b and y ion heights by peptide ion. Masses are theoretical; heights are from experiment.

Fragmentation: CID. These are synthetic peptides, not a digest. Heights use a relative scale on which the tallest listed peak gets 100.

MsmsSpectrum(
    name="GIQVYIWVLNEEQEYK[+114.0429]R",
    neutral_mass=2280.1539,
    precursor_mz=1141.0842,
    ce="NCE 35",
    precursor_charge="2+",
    masses=[398.2398, 417.2568, 561.3031, 580.3202, 605.2784, 661.8204, 674.3872, 709.3628, 711.3546, 804.3943, 837.4213, 860.4665, 942.4680, 959.5349, 966.4639, 992.0021, 1054.0283, 1056.0315, 1072.6190, 1095.5065, 1112.5735, 1186.6619, 1209.5494, 1315.7045, 1322.6335, 1421.7019, 1444.7471, 1572.8057, 1607.7812, 1701.8483, 1720.8654, 1864.9116, 1883.9286, 1982.9971],
    heights=[5, 11, 13, 17, 1, 3, 28, 24, 2, 4, 27, 33, 21, 57, 35, 13, 2, 10, 33, 29, 3, 6, 100, 13, 95, 55, 9, 6, 82, 7, 25, 5, 11, 1],
    annotation=["b4", "y2", "b5", "y3", "y8^2", "y9^2", "b6", "y4", "y10^2", "y11^2", "y5", "b7", "y13^2", "b8", "y6", "y14^2", "b16^2", "y15^2", "b9", "y7", "y16^2", "b10", "y8", "b11", "y9", "y10", "b12", "b13", "y11", "b14", "y12", "b15", "y13", "y14"]
)

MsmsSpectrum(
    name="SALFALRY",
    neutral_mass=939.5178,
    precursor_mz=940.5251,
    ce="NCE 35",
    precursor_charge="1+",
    masses=[272.1605, 338.1823, 419.2289, 451.2664, 490.2660, 522.3035, 603.3501, 669.3719, 759.4512, 782.4559, 853.4930],
    heights=[4, 5, 8, 5, 30, 7, 15, 8, 100, 5, 2],
    annotation=["b3", "y2", "b4", "y3", "b5", "y4", "b6", "y5", "b7", "y6", "y7"]
)

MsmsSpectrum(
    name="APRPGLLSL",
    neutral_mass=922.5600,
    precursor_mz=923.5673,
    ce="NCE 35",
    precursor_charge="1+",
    masses=[325.1983, 479.2725, 592.3566, 599.3763, 705.4406, 755.4774, 792.4727, 852.5302],
    heights=[26, 3, 6, 66, 20, 100, 40, 9],
    annotation=["b3", "b5", "b6", "y6", "b7", "y7", "b8", "y8"]
)

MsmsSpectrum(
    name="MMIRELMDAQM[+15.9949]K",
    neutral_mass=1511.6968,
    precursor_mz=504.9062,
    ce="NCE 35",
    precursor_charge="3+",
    masses=[247.1256, 263.0883, 294.1482, 304.6391, 331.1617, 370.1593, 376.1723, 387.7037, 422.2068, 426.7013, 453.2239, 493.2439, 532.2734, 546.2559, 569.2732, 608.2708, 610.2852, 625.8152, 661.3160, 683.8029, 691.3354, 739.3113, 774.4001, 905.4406],
    heights=[1, 9, 1, 3, 1, 7, 2, 11, 3, 1, 9, 14, 1, 2, 9, 33, 5, 100, 4, 3, 64, 15, 12, 3],
    annotation=["y4^2", "b2", "y2", "y5^2", "b5^2", "y6^2", "b3", "b6^2", "y3", "y7^2", "b7^2", "y4", "b4", "b9^2", "y9^2", "y5", "b10^2", "y10^2", "b5", "b11^2", "y11^2", "y6", "b6", "b7"]
)